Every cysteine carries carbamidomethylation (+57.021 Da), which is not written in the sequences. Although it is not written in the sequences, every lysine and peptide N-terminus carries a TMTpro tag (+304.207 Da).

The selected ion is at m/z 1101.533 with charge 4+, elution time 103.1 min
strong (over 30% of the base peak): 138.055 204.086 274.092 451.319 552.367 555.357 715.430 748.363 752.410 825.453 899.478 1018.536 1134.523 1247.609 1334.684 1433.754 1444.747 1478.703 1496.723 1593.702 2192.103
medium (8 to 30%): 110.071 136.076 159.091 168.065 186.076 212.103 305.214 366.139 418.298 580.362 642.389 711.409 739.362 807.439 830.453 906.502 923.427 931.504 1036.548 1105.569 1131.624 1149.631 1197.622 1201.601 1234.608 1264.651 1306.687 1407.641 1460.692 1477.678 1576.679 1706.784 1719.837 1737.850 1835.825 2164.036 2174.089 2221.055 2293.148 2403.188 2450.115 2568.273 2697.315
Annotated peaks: {"110.071": "Imm-H", "136.076": "Imm-Y", "212.103": "internal NP", "305.214": "intact tag", "418.298": "b1", "451.319": "y1", "552.367": "y2", "555.357": "b2", "642.389": "b3", "711.409": "b4-H3PO4", "715.430": "y3", "748.363": "b11-H3PO4²⁺", "825.453": "b5-H3PO4", "830.453": "y4", "923.427": "b5", "931.504": "y5", "1018.536": "y6", "1036.548": "b7-H3PO4", "1105.569": "y7", "1134.523": "b7", "1149.631": "b8-H3PO4", "1234.608": "y8", "1247.609": "b8", "1407.641": "b9", "1444.747": "y10", "1576.679": "b11-NH3", "1593.702": "b11", "1706.784": "b12", "1737.850": "b13-H3PO4", "1835.825": "b13", "2174.089": "y17-H2O", "2192.103": "y17", "2293.148": "y18", "2403.188": "y19-H2O", "2568.273": "y20", "2697.315": "y21"}
Call: LHSS(ph)NPNLCADIEFQTPPSHLTDPLESSTDYTK (0.90) or LHS(ph)SNPNLCADIEFQTPPSHLTDPLESSTDYTK (0.10)
Positional isomers that this scan does not fully resolve.
PTMs: phosphorylation on S4
Calculated mass: 4402.0962 Da
Explained intensity: 61%
Backbone bonds with an ion: 21 of 32
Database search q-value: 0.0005
Protein: Oxysterol-binding protein (Osbpl6, A6HMH4)
Location: 341-373
Protein's organism: Rattus norvegicus
Precursor neutral mass: 4402.103 Da
Stretches of unproven order: S4-N5, P6-N7, A10-D11, F14-Q15, P17-D23, P24-L25

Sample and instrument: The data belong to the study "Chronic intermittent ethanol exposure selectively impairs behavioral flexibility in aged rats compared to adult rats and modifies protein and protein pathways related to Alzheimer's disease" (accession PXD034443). Taxonomy: Rattus norvegicus. Protein digestion was performed with trypsin. Acquisition was done on Q Exactive HF.